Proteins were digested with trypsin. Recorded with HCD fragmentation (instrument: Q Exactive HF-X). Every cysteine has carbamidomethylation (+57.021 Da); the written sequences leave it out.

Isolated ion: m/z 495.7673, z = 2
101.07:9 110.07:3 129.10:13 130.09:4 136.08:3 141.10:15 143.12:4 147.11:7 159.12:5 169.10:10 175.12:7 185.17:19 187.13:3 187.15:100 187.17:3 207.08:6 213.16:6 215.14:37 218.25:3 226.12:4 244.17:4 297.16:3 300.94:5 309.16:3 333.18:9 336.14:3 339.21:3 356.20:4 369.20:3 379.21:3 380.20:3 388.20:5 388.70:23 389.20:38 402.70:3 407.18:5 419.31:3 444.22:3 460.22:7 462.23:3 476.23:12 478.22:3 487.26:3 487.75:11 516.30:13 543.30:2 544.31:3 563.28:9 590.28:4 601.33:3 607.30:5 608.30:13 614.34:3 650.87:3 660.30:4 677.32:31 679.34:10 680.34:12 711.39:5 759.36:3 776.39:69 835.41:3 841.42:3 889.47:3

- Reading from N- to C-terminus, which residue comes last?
  Lysine [K].

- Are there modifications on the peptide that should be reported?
  No.

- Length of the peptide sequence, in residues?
  9 residues.

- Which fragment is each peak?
  a2 187.15, y7 776.39, b2 215.14, y6 677.32, y7(2+) 388.70, internal LV-CO 185.17, y1-H2O 129.10, y5 563.28, y3 333.18, y1 147.11, internal LV 213.16, y6-NH3 660.30, y1-NH3 130.09, y7-NH3 759.36, y4 462.23, y4-H2O 444.22, y8 889.47

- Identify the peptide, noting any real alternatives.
  TLVNTEGEK (confidence 99%)

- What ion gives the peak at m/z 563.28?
  What appears at m/z 563.28 is y5, namely the last 5 residues (TEGEK), charge 1+.